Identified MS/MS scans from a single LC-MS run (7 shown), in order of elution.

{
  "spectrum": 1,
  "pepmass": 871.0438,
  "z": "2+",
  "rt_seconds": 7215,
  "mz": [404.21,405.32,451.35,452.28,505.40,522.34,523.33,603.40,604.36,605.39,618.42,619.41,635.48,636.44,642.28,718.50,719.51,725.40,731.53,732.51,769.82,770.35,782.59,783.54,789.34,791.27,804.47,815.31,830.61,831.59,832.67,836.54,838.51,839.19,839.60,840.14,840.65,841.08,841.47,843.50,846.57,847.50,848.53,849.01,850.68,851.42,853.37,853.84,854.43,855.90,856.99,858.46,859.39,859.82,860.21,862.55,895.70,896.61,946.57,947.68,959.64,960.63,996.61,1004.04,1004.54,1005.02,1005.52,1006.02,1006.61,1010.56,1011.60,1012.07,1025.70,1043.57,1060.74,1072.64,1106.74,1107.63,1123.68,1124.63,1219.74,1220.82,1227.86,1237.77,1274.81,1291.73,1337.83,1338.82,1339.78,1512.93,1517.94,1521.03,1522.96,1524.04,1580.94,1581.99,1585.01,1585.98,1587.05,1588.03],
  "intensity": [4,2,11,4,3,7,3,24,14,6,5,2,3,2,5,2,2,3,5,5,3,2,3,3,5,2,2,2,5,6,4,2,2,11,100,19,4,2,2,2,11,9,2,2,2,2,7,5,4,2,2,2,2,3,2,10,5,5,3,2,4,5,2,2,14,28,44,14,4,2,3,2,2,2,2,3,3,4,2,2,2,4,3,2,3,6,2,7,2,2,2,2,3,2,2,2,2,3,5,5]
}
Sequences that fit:
- [+304.2071]-VTLLDLM[+15.9949]IAK[+304.2071] - 90%
Fragment ions: 451.35 (y1) | 522.34 (y2) | 635.48 (y3) | 782.59 (y4) | 895.70 (y5) | 1123.68 (y7) | 404.21 (b1) | 731.53 (b4) | 846.57 (b5) | 959.64 (b6) | 452.28 (y1 M+1) | 523.33 (y2 M+1)

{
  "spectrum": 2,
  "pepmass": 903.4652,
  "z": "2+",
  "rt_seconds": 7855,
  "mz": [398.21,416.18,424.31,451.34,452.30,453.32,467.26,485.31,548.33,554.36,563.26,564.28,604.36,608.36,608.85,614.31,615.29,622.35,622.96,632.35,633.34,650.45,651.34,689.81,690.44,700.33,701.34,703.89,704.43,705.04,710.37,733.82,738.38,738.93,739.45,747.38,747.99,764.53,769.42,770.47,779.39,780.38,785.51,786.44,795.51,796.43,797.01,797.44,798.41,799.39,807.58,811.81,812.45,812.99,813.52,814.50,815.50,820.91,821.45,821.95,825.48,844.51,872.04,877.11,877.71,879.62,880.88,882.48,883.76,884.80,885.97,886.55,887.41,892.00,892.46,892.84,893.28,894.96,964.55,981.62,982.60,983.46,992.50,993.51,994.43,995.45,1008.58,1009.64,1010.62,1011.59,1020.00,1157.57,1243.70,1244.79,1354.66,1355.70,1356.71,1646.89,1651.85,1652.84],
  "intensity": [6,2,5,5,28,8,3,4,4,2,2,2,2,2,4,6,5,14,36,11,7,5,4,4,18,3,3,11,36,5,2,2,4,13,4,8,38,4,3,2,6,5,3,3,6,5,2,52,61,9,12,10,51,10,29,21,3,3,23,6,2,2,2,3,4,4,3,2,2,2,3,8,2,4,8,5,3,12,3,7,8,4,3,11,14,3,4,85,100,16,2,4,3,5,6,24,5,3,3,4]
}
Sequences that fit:
- [+304.2071]-FPTYPVPHYSFF - 99%
Fragment ions: 563.26 (y4) | 700.33 (y5) | 797.44 (y6) | 993.51 (y8) | 1354.66 (y11) | 452.30 (b1) | 650.45 (b3) | 813.52 (b4) | 1009.64 (b6) | 1243.70 (b8) | 703.89 (b9²⁺) | 779.39 (y6-H2O) | 632.35 (b3-H2O) | 795.51 (b4-H2O) | 892.46 (b5-H2O) | 424.31 (a1) | 785.51 (a4) | 882.48 (a5) | 981.62 (a6) | 622.35 (a3 or b8²⁺) | 453.32 (b1 M+1)

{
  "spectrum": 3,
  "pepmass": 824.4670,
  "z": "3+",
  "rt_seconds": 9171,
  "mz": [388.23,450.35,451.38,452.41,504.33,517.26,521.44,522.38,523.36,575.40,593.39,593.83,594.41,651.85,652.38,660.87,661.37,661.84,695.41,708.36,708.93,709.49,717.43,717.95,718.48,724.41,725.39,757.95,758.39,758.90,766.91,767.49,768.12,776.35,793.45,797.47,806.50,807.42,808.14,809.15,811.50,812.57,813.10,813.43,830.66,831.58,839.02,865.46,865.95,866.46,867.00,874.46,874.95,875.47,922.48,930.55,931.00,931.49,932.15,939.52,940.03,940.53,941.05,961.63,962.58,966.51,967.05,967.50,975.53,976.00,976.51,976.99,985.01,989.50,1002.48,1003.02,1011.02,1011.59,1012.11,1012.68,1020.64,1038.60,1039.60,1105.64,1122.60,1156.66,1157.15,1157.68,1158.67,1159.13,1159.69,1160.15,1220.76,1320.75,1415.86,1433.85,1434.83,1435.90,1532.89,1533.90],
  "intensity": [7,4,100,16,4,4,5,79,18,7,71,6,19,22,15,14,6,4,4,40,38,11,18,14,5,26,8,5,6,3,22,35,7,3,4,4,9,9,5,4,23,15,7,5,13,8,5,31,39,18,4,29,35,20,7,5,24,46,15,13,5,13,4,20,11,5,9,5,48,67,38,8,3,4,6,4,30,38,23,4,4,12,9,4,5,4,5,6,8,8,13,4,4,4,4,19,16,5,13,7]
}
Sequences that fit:
- [+304.2071]-ALDLLMGSNTIVQSMAAK[+304.2071] - 99%
Fragment ions: 451.38 (y1) | 522.38 (y2) | 593.39 (y3) | 724.41 (y4) | 811.50 (y5) | 939.52 (y6) | 1038.60 (y7) | 830.66 (b5) | 961.63 (b6) | 1105.64 (b8) | 1320.75 (b10) | 660.87 (b10²⁺) | 1433.85 (b11) | 1532.89 (b12) | 766.91 (b12²⁺) | 874.95 (b14²⁺) | 940.03 (b15²⁺) | 976.00 (b16²⁺) | 1011.02 (b17²⁺) | 504.33 (y2-H2O) | 575.40 (y3-H2O) | 793.45 (y5-H2O) | 922.48 (y6-NH3) | 1020.64 (y7-H2O) | 651.85 (b10-H2O²⁺) | 708.36 (b11-H2O²⁺) | 757.95 (b12-H2O²⁺) | 865.46 (b14-H2O²⁺) | 931.00 (b15-H2O²⁺) | 966.51 (b16-H2O²⁺) | 717.43 (b4 or b11²⁺) | 452.41 (y1 M+1) | 523.36 (y2 M+1) | 725.39 (y4 M+1) | 831.58 (b5 M+1) | 962.58 (b6 M+1) | 1039.60 (y7 M+1) | 1434.83 (b11 M+1) | 1533.90 (b12 M+1)

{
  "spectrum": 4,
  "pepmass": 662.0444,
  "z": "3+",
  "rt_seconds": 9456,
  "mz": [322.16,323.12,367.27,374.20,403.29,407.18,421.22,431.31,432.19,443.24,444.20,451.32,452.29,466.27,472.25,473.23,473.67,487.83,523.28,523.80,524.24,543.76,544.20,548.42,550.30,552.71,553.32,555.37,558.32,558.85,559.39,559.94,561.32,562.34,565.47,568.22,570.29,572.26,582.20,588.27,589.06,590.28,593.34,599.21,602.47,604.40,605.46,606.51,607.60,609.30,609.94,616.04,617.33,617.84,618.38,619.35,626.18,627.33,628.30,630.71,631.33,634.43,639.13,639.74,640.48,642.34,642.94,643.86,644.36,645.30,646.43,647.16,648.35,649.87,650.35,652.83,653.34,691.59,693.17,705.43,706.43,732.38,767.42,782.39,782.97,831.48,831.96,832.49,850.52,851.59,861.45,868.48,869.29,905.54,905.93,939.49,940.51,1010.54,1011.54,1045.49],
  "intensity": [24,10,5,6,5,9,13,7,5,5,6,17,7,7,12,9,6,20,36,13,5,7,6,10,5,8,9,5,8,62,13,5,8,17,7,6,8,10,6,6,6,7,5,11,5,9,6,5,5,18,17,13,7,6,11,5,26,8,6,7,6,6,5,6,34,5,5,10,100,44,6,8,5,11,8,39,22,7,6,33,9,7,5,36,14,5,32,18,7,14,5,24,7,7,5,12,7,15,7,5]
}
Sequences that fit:
- [+304.2071]-SVLEQIAAYGQVVFR - 90%
Fragment ions: 322.16 (y2) | 421.22 (y3) | 705.43 (y6) | 868.48 (y7) | 939.49 (y8) | 1010.54 (y9) | 562.34 (y10²⁺) | 604.40 (b3) | 861.45 (b5) | 523.28 (b7²⁺) | 558.85 (b8²⁺) | 640.48 (b9²⁺) | 782.39 (b12²⁺) | 831.96 (b13²⁺) | 706.43 (y6 M+1) | 869.29 (y7 M+1) | 940.51 (y8 M+1) | 1011.54 (y9 M+1)

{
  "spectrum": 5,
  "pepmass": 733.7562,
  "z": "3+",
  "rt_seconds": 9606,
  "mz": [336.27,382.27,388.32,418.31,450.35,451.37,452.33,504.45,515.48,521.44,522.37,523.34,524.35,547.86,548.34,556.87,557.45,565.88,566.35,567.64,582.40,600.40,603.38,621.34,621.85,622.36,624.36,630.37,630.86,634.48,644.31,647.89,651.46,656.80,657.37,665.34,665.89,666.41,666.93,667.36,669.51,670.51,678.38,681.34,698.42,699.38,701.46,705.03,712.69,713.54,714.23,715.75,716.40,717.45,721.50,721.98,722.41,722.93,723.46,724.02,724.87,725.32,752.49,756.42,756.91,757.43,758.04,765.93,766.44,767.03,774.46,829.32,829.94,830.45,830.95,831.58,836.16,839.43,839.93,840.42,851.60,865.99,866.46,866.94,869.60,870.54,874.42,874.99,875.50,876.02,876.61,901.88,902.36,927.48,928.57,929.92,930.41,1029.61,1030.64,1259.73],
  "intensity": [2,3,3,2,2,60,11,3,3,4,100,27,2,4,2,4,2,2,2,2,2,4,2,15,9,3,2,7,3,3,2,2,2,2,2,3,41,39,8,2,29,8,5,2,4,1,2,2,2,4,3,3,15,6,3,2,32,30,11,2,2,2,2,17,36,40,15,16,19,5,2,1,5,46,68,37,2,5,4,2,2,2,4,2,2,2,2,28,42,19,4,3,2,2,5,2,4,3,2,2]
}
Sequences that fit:
- [+304.2071]-LYFSLTTEALSFAK[+304.2071] - 99%
Fragment ions: 451.37 (y1) | 522.37 (y2) | 669.51 (y3) | 756.42 (y4) | 869.60 (y5) | 928.57 (b5) | 1029.61 (b6) | 565.88 (b7²⁺) | 1259.73 (b8) | 630.37 (b8²⁺) | 665.89 (b9²⁺) | 722.41 (b10²⁺) | 765.93 (b11²⁺) | 874.99 (b13²⁺) | 651.46 (y3-H2O) | 556.87 (b7-H2O²⁺) | 621.34 (b8-H2O²⁺) | 756.91 (b11-H2O²⁺) | 830.45 (b12-H2O²⁺) | 452.33 (y1 M+1) | 523.34 (y2 M+1) | 670.51 (y3 M+1) | 1030.64 (b6 M+1)

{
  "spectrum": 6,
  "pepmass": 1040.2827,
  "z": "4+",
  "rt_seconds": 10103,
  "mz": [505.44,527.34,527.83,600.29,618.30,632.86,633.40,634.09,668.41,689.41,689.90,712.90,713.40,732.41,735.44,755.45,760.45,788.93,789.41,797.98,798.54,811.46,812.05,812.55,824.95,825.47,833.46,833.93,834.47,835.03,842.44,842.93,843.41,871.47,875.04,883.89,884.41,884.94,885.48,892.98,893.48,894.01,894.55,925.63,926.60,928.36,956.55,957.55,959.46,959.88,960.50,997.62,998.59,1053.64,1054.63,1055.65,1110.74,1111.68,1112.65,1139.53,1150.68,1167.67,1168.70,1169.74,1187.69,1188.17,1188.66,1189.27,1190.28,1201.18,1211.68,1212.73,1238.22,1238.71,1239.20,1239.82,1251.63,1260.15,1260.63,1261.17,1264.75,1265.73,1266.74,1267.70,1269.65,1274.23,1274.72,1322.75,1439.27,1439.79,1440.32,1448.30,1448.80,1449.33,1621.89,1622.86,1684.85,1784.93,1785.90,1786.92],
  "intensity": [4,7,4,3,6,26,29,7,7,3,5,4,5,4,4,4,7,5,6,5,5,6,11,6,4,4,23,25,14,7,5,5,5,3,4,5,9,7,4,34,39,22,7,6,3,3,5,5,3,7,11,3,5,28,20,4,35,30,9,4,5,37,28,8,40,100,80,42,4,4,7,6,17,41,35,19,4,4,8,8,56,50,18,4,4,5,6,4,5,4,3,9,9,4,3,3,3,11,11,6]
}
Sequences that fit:
- [+304.2071]-SLYSGLQNPC[+57.0215]STATPGPPLGSFPFLPGGPPVGAEAWAR - 99%
Fragment ions: 760.45 (y7) | 956.55 (y9) | 689.41 (y14²⁺) | 1621.89 (y16) | 811.46 (y16²⁺) | 1187.69 (y24²⁺) | 1238.22 (y25²⁺) | 505.44 (b2) | 668.41 (b3) | 755.45 (b4) | 925.63 (b6) | 1784.93 (b14) | 892.98 (b14²⁺) | 632.86 (y13²⁺ or b9²⁺) | 1053.64 (y10 or b7) | 1110.74 (y22²⁺ or y11) | 1167.67 (y12 or b8) | 1264.75 (y13 or b9) | 926.60 (b6 M+1) | 1622.86 (y16 M+1) | 1785.90 (b14 M+1)

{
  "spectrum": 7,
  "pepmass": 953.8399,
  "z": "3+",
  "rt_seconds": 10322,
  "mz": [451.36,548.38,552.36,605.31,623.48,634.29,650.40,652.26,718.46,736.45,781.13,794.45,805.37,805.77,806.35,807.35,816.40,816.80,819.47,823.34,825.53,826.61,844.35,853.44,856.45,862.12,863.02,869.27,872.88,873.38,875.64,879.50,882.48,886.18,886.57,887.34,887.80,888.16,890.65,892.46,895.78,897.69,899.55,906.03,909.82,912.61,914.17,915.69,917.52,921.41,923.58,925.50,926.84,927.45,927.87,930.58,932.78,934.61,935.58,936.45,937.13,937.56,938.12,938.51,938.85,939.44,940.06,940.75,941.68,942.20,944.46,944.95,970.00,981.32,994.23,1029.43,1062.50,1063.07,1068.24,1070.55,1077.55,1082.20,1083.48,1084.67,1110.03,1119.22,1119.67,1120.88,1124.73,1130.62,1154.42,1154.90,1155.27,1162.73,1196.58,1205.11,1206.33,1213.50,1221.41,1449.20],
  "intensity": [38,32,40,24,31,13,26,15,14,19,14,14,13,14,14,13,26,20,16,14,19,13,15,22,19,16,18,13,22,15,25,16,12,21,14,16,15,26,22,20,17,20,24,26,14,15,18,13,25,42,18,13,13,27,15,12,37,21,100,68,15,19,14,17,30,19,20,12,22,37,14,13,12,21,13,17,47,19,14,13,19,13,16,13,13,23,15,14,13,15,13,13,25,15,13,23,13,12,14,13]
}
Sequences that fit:
- [+304.2071]-GTSTYDGFGLAWAISEYIATK[+304.2071] - 90%
Fragment ions: 451.36 (y1) | 552.36 (y2) | 623.48 (y3) | 736.45 (y4) | 899.55 (y5) | 781.13 (b12²⁺) | 816.40 (b13²⁺) | 1062.50 (b17²⁺) | 1119.22 (b18²⁺) | 1205.11 (b20²⁺)

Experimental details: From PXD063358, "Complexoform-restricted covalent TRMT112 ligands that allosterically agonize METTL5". Sample species: Homo sapiens. Conditions of this sample: strain: Ramos; material: cells; extract: streptavidin enrichment of probe-labelled proteins (protein-directed ABPP); method: TMT multiplex, MS3, Orbitrap; multiplexed conditions: DMSO or competitors FWG-1A, FWG-1B, FWG-2A, FWG-2B (50 µM, 3 h) followed by alkyne probes FWG-3A, FWG-3B, FWG-4A, FWG-4B (10 µM, 1 h); fraction: 01. Peptides were generated by digestion with trypsin. The peptide ions were fragmented by CID. Fragments were measured at unit resolution, so match them within 0.5 m/z.